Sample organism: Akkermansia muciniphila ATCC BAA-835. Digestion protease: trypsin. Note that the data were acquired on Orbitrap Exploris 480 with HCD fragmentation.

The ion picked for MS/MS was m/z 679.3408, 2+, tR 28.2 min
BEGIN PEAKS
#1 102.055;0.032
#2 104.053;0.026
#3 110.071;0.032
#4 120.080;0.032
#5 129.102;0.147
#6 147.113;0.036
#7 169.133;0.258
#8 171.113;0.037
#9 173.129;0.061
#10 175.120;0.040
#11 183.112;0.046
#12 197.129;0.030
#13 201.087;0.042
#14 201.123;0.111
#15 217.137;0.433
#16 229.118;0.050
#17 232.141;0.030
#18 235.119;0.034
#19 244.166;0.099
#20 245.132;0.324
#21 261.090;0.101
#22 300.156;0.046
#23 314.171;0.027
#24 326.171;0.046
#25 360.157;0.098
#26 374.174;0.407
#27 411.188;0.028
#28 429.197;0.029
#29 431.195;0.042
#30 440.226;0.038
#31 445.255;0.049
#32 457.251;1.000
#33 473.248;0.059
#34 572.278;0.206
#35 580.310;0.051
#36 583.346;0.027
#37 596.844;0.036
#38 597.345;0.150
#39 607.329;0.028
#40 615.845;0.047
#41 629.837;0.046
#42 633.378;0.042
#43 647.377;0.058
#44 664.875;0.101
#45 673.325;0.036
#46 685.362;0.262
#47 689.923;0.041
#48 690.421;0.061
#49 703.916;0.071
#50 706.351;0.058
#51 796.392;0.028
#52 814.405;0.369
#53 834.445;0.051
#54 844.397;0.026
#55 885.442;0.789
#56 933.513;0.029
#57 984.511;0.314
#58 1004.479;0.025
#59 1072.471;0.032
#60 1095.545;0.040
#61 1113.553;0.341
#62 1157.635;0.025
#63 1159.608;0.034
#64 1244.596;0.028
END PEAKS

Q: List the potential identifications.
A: LMEVAELDPQGR (prob. 99%)

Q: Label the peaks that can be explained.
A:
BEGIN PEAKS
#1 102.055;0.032 imm E
#2 104.053;0.026 imm M
#3 110.071;0.032 ?
#4 120.080;0.032 ?
#5 129.102;0.147 ?
#6 147.113;0.036 ?
#7 169.133;0.258 ?
#8 171.113;0.037 int VA
#9 173.129;0.061 ?
#10 175.120;0.040 y1+
#11 183.112;0.046 ?
#12 197.129;0.030 ?
#13 201.087;0.042 int AE
#14 201.123;0.111 int EV-CO
#15 217.137;0.433 a2+
#16 229.118;0.050 int EV
#17 232.141;0.030 y2+
#18 235.119;0.034 ?
#19 244.166;0.099 ?
#20 245.132;0.324 b2+
#21 261.090;0.101 int ME
#22 300.156;0.046 int EVA
#23 314.171;0.027 int AEL
#24 326.171;0.046 int LDP
#25 360.157;0.098 int MEV
#26 374.174;0.407 b3+
#27 411.188;0.028 ?
#28 429.197;0.029 int EVAE
#29 431.195;0.042 int MEVA
#30 440.226;0.038 y4-NH3+
#31 445.255;0.049 ?
#32 457.251;1.000 y4+
#33 473.248;0.059 b4+
#34 572.278;0.206 y5+
#35 580.310;0.051 ?
#36 583.346;0.027 ?
#37 596.844;0.036 ?
#38 597.345;0.150 ?
#39 607.329;0.028 ?
#40 615.845;0.047 ?
#41 629.837;0.046 ?
#42 633.378;0.042 ?
#43 647.377;0.058 ?
#44 664.875;0.101 ?
#45 673.325;0.036 b6+
#46 685.362;0.262 y6+
#47 689.923;0.041 ?
#48 690.421;0.061 ?
#49 703.916;0.071 ?
#50 706.351;0.058 ?
#51 796.392;0.028 y7-H2O+
#52 814.405;0.369 y7+
#53 834.445;0.051 ?
#54 844.397;0.026 ?
#55 885.442;0.789 y8+
#56 933.513;0.029 ?
#57 984.511;0.314 y9+
#58 1004.479;0.025 ?
#59 1072.471;0.032 ?
#60 1095.545;0.040 y10-H2O+
#61 1113.553;0.341 y10+
#62 1157.635;0.025 ?
#63 1159.608;0.034 ?
#64 1244.596;0.028 y11+
END PEAKS